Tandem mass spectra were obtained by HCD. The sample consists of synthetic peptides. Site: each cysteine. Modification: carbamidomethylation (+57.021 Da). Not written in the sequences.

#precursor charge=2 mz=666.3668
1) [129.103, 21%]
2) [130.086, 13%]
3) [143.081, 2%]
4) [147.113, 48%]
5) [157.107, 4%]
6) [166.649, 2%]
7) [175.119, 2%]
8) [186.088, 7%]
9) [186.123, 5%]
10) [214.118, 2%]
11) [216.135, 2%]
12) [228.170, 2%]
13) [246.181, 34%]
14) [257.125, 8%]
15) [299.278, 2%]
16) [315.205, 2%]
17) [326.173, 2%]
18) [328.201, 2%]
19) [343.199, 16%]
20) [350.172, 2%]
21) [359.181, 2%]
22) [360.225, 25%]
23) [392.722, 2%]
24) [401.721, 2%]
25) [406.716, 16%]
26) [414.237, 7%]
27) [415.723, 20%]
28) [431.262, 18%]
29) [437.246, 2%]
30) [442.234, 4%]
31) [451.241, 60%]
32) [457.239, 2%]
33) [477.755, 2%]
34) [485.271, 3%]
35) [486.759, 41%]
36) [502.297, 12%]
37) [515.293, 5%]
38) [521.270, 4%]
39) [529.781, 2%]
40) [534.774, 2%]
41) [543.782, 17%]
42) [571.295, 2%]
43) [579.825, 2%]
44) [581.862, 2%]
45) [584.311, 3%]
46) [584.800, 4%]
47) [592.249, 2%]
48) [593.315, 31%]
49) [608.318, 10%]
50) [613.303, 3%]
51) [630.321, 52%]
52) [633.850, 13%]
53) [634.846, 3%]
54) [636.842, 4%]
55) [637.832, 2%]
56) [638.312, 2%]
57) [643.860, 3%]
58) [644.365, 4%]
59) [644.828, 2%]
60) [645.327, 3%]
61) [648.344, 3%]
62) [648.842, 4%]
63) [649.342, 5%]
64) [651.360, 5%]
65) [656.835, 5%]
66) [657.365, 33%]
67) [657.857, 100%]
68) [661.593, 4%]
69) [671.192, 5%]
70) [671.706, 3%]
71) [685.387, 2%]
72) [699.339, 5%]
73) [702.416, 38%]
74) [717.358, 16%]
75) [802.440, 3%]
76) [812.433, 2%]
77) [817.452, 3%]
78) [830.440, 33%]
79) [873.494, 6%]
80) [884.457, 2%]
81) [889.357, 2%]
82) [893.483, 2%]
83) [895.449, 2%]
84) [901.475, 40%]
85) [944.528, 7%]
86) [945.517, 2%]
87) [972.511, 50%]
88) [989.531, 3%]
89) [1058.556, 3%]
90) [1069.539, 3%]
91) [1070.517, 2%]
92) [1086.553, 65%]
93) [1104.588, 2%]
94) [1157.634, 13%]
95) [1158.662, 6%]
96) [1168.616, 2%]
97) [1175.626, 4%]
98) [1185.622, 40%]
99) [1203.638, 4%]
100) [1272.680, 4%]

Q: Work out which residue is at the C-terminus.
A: The residue is lysine (K).

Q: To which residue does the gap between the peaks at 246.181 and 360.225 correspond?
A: Gap 114.044: asparagine (N), residue mass 114.043.

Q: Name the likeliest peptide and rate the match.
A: RASSLDSLAANVK (confident)

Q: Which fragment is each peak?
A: 129.103 y1-H2O | 130.086 y1-NH3 | 143.081 internal-AA | 147.113 y1 | 186.088 internal-AN | 186.123 internal-NV-CO | 214.118 internal-NV | 228.170 y2-H2O | 246.181 y2 | 257.125 internal-AAN | 343.199 y3-NH3 | 350.172 b7-H2O++ | 359.181 b7++ | 360.225 y3 | 406.716 b8-H2O++ | 414.237 y4-NH3 | 415.723 b8++ | 431.262 y4 | 442.234 b9-H2O++ | 451.241 b9++ | 477.755 b10-H2O++ | 485.271 y5-NH3 | 486.759 b10++ | 502.297 y5 | 515.293 b5 | 534.774 b11-H2O++ | 543.782 b11++ | 584.311 b12-H2O++ | 584.800 b12-NH3++ | 593.315 b12++ | 630.321 b6 | 657.365 prec-H2O++ | 657.857 prec-NH3++ | 685.387 y7-NH3 | 699.339 b7-H2O | 702.416 y7 | 717.358 b7 | 802.440 a8 | 812.433 b8-H2O | 830.440 b8 | 884.457 b9-NH3 | 901.475 b9 | 972.511 b10 | 1058.556 a11 | 1069.539 b11-NH3 | 1086.553 b11 | 1104.588 y11 | 1157.634 a12 | 1175.626 y12 | 1185.622 b12

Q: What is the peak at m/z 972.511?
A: The ion at m/z 972.511 is b10, corresponding to the first 10 residues (RASSLDSLAA), charge 1+.

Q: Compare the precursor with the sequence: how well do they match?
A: We calculate m/z 666.3675, so the error is -1.1 ppm.

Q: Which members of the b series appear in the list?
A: b5, b6, b7, b8, b9, b10, b11 and b12.

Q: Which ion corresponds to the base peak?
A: m/z 657.857 corresponds to prec-NH3++, i.e. the whole peptide after loss of ammonia.